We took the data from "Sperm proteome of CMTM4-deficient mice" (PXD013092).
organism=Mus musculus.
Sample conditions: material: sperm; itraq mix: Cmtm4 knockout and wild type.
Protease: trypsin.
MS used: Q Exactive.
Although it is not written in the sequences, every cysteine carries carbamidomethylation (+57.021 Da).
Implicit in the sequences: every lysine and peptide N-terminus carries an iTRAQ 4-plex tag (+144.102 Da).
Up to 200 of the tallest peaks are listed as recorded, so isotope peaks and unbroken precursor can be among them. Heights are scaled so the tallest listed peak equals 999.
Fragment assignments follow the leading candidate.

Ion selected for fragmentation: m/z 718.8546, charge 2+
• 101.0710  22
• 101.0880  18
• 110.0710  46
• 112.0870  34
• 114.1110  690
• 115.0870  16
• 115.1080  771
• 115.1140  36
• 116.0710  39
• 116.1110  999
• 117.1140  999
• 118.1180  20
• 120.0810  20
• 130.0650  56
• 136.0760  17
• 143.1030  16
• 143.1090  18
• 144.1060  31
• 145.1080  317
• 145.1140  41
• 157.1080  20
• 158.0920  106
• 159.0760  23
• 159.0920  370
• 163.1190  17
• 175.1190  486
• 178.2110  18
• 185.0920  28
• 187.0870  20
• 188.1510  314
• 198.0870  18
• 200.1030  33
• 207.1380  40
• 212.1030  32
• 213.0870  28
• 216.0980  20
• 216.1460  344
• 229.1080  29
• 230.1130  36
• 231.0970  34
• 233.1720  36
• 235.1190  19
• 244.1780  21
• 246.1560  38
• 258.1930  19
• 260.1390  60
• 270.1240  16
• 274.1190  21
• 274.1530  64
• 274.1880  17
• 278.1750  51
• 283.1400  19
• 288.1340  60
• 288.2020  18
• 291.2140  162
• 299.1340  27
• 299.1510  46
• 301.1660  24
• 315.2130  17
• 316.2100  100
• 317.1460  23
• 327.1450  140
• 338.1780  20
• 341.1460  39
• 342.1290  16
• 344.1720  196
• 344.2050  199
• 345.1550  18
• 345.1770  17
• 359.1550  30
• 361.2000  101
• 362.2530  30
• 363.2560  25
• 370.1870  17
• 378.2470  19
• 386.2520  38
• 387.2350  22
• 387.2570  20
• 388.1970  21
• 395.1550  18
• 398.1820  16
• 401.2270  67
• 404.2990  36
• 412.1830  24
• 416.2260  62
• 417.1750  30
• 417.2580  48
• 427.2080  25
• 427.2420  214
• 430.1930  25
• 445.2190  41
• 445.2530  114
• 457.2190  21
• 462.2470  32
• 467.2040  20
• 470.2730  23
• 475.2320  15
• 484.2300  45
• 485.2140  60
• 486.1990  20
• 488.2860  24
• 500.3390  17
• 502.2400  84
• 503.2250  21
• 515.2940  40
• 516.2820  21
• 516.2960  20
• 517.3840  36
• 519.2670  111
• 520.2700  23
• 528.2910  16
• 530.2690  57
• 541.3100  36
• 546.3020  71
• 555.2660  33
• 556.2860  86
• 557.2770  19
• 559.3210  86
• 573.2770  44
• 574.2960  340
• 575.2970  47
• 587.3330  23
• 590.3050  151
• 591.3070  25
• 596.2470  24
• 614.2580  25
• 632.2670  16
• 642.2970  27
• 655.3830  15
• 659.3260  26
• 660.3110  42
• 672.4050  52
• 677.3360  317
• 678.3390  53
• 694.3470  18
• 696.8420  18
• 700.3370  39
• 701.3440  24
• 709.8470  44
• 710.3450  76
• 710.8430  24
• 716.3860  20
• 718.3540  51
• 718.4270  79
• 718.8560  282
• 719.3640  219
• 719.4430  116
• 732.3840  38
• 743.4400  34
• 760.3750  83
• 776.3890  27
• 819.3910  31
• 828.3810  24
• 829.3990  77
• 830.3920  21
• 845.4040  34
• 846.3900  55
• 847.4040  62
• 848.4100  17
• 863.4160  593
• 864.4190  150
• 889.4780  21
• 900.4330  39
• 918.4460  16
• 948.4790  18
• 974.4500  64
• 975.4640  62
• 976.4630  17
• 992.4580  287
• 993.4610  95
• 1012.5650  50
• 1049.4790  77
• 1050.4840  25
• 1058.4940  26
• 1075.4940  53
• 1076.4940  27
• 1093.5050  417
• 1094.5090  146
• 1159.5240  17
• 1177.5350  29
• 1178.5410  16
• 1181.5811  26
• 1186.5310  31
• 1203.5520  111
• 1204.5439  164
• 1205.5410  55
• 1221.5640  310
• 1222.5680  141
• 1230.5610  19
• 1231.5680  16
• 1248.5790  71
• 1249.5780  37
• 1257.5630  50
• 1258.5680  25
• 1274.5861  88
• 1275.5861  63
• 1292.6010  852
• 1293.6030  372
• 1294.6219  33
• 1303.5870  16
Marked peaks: 175.1190 y1, 361.2000 y2, 462.2470 y3, 519.2670 y4, 590.3050 y5, 677.3360 y6, 863.4160 y7, 992.4580 y8, 1093.5050 y9, 1221.5640 y10, 216.1460 b1, 344.2050 b2, 445.2530 b3, 574.2960 b4, 760.3750 b5, 847.4040 b6, 918.4460 b7, 157.1080 y1-H2O, 158.0920 y1-NH3, 344.1720 y2-NH3, 445.2190 y3-NH3, 502.2400 y4-NH3, 573.2770 y5-NH3, 659.3260 y6-H2O, 660.3110 y6-NH3, 845.4040 y7-H2O, 846.3900 y7-NH3, 974.4500 y8-H2O, 1075.4940 y9-H2O, 1203.5520 y10-H2O, 1204.5439 y10-NH3, 427.2420 b3-H2O, 556.2860 b4-H2O, 829.3990 b6-H2O, 900.4330 b7-H2O, 1058.4940 b9-H2O, 188.1510 a1, 316.2100 a2, 417.2580 a3, 546.3020 a4, 732.3840 a5, 709.8470 parent-H2O++, 710.3450 parent-NH3++, 718.8560 parent++, 159.0760 SA internal, 198.0870 SAG-H2O internal, 212.1030 QT-H2O internal, 213.0870 TE-H2O internal, 216.0980 SAG internal, 230.1130 QT internal, 231.0970 TE internal, 260.1390 TW-CO internal, 270.1240 TW-H2O internal, 274.1190 WS internal, 288.1340 TW internal, 317.1460 SAGT internal, 327.1450 WSA-H2O internal, 341.1460 QTE-H2O internal, 345.1550 WSA internal, 359.1550 QTE internal, 417.1750 TEW internal, 101.0710 Q immonium, 112.0870 R-NH3 immonium, 159.0920 W immonium, 145.1080 tag ion, 114.1110 tag reporter, 115.1080 tag reporter, 115.1140 tag reporter, 116.1110 tag reporter, 117.1140 tag reporter, 118.1180 tag reporter 13C, 345.1770 y2-NH3 13C, 520.2700 y4 13C, 575.2970 b4 13C, 591.3070 y5 13C, 678.3390 y6 13C, 710.8430 parent-NH3++ 13C, 719.3640 parent++ 13C, 848.4100 b6 13C, 864.4190 y7 13C, 993.4610 y8 13C, 1076.4940 y9-H2O 13C, 1094.5090 y9 13C, 1205.5410 y10-NH3 13C, 1222.5680 y10 13C
Ranking:
1. AQTEWSAGTWR	99%
Formula: C61[13C]3H93N18[15N]O19; Monoisotopic mass: 1435.6966 Da; Matched intensity: 71%; Bonds covered: 10 of 10; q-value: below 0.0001; Protein: Secretory carrier-associated membrane protein 4 (Scamp4, Q9JKV5); Protein positions: 186-196; Neutral mass: 1435.695 Da; Stretches of unproven order: none